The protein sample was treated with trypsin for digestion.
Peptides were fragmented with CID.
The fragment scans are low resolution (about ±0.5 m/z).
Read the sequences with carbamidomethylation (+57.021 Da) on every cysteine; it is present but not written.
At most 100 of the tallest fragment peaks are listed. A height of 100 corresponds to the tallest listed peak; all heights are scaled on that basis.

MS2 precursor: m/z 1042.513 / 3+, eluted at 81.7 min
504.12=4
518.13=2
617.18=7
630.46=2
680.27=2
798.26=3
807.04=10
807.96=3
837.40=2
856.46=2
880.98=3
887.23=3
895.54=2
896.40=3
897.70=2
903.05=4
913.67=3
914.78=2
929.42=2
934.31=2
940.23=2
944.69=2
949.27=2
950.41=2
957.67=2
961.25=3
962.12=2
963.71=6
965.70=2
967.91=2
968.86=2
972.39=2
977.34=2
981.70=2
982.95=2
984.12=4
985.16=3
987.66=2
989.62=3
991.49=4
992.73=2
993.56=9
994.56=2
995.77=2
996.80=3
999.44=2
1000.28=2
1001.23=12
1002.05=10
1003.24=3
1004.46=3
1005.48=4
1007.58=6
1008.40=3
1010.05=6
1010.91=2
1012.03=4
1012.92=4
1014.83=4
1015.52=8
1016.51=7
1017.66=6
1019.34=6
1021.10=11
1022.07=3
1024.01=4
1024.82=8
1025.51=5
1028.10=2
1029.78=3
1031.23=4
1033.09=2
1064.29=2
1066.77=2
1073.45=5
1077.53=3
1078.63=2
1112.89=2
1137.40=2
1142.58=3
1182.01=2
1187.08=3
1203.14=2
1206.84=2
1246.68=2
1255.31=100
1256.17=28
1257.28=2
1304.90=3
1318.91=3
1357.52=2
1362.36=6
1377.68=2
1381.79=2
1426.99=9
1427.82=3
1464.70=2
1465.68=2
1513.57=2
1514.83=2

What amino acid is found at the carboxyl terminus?
R, arginine.

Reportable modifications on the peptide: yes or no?
None to report.

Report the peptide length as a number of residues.
The peptide is 27 residues long.

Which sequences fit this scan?
ICEDVPEELDVDVPGLSERPINVFMPR
Match probability: 0.99

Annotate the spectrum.
518.13  b4
617.18  b5
807.04  y14(2+)
856.46  y15(2+)
963.71  y17(2+)
1021.10  y18(2+)
1255.31  y22(2+)
1304.90  y23(2+)
1426.99  y25(2+)

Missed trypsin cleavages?
Count: 0.

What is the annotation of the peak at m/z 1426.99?
The identity of the m/z 1426.99 peak is y25(2+): the last 25 residues (EDVPEELDVDVPGLSERPINVFMPR), charge 2+.